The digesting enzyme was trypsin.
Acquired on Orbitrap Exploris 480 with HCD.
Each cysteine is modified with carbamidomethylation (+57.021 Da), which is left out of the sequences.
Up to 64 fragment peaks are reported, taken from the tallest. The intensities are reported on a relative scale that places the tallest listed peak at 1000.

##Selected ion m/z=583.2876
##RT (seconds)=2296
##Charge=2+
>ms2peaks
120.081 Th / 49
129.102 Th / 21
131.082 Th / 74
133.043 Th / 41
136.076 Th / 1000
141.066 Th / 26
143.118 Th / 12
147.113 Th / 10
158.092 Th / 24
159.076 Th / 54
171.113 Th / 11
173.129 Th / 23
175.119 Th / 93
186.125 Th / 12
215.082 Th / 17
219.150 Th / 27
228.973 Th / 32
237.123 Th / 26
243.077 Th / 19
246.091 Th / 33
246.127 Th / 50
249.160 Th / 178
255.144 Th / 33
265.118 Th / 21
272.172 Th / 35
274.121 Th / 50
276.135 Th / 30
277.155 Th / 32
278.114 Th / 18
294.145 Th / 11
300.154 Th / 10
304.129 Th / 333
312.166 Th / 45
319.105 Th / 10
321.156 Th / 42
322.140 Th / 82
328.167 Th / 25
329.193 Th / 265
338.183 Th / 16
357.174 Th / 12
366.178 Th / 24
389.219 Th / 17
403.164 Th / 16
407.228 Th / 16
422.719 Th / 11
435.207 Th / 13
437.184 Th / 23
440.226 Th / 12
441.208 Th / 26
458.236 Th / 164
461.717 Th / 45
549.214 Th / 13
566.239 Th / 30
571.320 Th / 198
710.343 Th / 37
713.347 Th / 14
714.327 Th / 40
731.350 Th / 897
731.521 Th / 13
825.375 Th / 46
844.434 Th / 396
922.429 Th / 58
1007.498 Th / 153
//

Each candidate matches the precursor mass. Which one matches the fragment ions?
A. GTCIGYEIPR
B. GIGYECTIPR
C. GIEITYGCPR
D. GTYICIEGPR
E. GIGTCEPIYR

Choice D, GTYICIEGPR. Number of matched b and y ions: 5 for A, 3 for B, 4 for C, 12 for D and 3 for E.

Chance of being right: 99%
Peak labels: 175.119 is y1; 272.172 is y2; 329.193 is y3; 458.236 is y4; 571.320 is y5; 731.350 is y6; 366.178 is y6 2+; 844.434 is y7; 422.719 is y7 2+; 1007.498 is y8; 159.076 is b2; 322.140 is b3; 158.092 is y1-NH3; 255.144 is y2-NH3; 312.166 is y3-NH3; 440.226 is y4-H2O; 441.208 is y4-NH3; 277.155 is y5-H2O 2+; 714.327 is y6-NH3; 357.174 is y6-H2O 2+; 141.066 is b2-H2O; 304.129 is b3-H2O; 131.082 is a2; 294.145 is a3; 237.123 is int TY-CO; 246.127 is int IC-CO; 265.118 is int TY; 274.121 is int IC; 300.154 is int IEG; 403.164 is int CIE; 437.184 is int YIC; 133.043 is Imm-C(cam); 136.076 is Imm-Y